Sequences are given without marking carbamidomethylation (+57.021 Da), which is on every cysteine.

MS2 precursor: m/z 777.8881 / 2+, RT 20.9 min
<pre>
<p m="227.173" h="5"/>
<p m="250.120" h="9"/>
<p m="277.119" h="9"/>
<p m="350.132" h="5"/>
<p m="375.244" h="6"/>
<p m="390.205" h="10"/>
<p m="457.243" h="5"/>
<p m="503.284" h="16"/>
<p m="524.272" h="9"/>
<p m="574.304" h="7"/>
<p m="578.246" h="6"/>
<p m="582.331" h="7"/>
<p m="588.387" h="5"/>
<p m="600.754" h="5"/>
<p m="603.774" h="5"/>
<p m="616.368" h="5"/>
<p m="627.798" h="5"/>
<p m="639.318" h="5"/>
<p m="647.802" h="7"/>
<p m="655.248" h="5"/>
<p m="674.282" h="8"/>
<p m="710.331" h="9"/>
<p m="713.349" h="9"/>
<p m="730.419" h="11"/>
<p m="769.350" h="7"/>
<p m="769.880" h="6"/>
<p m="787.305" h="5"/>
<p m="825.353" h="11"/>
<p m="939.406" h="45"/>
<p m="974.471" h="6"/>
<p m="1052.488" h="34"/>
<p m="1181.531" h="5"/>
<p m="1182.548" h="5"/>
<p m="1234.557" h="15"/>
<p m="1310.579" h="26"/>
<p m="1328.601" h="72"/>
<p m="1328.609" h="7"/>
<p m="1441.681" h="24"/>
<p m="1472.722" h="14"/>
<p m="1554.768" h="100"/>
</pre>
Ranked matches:
#1 ILFEINDADEFTK (99%)
Calculated monoisotopic mass: 1553.7613 Da
Precursor error: +0.2 ppm
Intensity explained: 70%
Bonds covered: 8 of 12
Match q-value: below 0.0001
Measured neutral mass: 1553.762 Da
Order not shown by the fragments: A8-D9, E10-K13
Labelled peaks: 524.272 is y(4); 710.331 is y(6); 825.353 is y(7); 939.406 is y(8); 1052.488 is y(9); 1181.531 is y(10); 1328.601 is y(11); 1441.681 is y(12); 227.173 is b(2); 503.284 is b(4); 616.368 is b(5); 730.419 is b(6); 1310.579 is y(11)-18; 1554.768 is prec; 277.119 is internal-FE; 390.205 is internal-LFE

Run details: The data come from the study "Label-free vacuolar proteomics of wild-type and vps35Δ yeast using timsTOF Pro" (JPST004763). Organism: Saccharomyces cerevisiae. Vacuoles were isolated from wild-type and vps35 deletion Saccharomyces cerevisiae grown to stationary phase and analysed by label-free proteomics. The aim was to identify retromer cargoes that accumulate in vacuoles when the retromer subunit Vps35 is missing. Experimental condition: strain: BY4741; material: isolated vacuoles; genotype: wild type; time: stationary phase. Enzyme used for proteolysis: trypsin. The peptides were measured on timsTOF Pro.